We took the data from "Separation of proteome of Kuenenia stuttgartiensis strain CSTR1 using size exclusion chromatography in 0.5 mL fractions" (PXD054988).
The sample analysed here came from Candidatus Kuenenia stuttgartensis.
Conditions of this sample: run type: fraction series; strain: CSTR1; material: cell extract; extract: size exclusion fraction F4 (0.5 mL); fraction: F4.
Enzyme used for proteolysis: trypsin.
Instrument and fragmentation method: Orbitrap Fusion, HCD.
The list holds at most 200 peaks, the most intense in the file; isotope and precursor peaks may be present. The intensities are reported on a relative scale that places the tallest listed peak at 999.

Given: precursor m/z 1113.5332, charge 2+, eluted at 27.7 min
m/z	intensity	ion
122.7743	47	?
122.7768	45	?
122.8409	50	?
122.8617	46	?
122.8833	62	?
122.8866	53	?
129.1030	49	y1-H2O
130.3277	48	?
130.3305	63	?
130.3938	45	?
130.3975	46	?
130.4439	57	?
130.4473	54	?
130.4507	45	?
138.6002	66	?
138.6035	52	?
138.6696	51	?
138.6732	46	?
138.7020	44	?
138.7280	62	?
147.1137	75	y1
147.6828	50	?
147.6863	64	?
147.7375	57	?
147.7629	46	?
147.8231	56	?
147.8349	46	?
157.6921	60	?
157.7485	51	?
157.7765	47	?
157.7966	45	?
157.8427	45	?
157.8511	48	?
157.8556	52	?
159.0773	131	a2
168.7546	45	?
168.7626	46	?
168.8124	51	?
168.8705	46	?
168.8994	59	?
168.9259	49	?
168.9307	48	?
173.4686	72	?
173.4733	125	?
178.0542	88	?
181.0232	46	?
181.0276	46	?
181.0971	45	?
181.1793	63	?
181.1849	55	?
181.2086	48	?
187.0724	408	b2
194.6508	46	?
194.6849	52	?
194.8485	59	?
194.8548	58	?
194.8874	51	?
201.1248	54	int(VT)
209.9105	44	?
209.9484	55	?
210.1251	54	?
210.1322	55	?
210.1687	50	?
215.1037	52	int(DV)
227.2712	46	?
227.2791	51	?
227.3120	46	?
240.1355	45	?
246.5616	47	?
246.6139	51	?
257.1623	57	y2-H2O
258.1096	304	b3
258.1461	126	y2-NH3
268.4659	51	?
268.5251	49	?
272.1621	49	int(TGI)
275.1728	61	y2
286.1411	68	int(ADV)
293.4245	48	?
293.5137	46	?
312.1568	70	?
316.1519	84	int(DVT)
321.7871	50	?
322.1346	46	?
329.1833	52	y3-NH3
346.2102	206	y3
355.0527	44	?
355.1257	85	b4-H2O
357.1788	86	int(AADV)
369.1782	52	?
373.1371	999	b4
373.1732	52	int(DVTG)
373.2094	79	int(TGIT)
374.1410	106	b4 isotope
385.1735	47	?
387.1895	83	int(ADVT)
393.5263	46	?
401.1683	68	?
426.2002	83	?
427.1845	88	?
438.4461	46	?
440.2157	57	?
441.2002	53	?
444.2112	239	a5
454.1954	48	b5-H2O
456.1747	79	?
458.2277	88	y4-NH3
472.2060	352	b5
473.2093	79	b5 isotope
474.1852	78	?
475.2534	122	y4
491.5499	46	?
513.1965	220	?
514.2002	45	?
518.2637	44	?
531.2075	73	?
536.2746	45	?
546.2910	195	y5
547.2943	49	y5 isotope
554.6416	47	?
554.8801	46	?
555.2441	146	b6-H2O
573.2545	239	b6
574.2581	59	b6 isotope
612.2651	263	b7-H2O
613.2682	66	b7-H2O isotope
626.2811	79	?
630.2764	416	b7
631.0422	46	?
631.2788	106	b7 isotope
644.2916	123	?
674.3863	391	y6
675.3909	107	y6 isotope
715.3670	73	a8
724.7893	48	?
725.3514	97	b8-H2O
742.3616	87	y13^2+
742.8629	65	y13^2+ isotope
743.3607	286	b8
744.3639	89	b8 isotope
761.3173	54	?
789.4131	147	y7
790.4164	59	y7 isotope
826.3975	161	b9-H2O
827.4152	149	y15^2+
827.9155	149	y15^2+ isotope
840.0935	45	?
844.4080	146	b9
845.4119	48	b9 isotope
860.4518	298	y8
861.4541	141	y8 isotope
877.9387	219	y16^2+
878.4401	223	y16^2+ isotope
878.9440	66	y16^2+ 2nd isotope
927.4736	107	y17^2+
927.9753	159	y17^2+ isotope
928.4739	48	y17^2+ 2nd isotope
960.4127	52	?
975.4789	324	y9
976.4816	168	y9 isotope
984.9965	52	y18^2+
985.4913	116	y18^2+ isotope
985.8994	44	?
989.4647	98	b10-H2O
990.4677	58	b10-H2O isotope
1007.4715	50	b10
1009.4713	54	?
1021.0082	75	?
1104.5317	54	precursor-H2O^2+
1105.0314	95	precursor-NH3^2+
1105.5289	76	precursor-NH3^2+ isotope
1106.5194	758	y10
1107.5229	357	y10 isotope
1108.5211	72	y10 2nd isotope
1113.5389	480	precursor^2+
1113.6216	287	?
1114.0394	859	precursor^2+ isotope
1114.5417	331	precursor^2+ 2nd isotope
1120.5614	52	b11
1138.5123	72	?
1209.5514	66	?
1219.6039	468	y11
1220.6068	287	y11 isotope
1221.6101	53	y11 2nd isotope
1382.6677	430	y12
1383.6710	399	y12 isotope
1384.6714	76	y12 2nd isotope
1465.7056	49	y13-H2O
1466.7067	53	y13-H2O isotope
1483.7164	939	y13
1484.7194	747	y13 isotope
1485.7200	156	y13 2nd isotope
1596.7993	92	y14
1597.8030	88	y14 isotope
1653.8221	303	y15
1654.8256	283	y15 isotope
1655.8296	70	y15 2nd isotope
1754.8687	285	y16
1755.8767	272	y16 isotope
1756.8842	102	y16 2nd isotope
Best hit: DAADVTGITYIMDADKAEAQK 99%
Modified residues: none
Chemical formula: C94H152N24O36S
Error: -0.1 ppm
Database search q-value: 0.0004
Source protein: Glutamate synthase (NADPH) large chain (KsCSTR_24380, Q1Q3W5)
Protein positions: 501-521
Precursor neutral mass: 2225.052 Da
Order not shown by the fragments: D1-A2